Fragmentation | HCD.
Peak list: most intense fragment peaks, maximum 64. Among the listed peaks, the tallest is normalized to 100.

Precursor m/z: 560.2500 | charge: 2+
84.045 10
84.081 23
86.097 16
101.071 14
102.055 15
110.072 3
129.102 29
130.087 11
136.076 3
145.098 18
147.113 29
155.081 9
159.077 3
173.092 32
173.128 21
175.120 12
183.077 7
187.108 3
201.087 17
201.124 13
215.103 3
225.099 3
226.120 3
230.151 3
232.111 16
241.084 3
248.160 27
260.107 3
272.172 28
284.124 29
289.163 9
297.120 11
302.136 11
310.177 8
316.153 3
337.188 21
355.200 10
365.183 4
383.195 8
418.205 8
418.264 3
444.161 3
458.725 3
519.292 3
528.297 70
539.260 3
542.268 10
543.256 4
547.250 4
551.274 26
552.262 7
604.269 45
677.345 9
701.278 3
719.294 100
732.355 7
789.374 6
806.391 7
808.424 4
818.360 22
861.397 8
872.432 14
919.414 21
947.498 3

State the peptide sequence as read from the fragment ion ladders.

The precursor at m/z 560.2500, charge 2+, has a neutral mass of 1118.485 Da.

y series, C-terminal end first, starting from the mass of water plus a proton (19.018):
y1 175.120: +156.102 = R
y2 289.163: +114.043 = N
y3 418.205: +129.042 = E
y4 547.250: +129.045 = E
y5 604.269: +57.019 = G
y6 719.294: +115.025 = a gap consistent with D
y7 818.360: +99.066 = V
y8 919.414: +101.054 = T
Step from the final y ion to the whole peptide (MH+): 200.08 = possibly A + E (order not shown)

b-ion series, N-terminus onward, starting at 1.007 (a proton):
b2 201.087: +200.080 = possibly A + E (order not shown)
b3 302.136: +101.049 = T

From these steps alone: {200.080}TV{115.025}GEENR.

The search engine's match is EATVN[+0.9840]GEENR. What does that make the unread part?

EA accounts for the 200.080 gap (calc. 200.080).
N[+0.9840] accounts for the 115.025 gap (calc. 115.027).
Its calculated mass is 1118.484 Da, and the precursor gives 1118.485.

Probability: 0.99
Fragment assignments:
84.05	E-H2O immonium
102.06	a1
173.09	a2
175.12	y1
183.08	b2-H2O
201.09	b2
284.12	b3-H2O
289.16	y2
302.14	b3
316.15	int(TVN[+0.9840])
383.20	b4-H2O
418.21	y3
547.25	y4
604.27	y5
701.28	y6-H2O
719.29	y6
818.36	y7
919.41	y8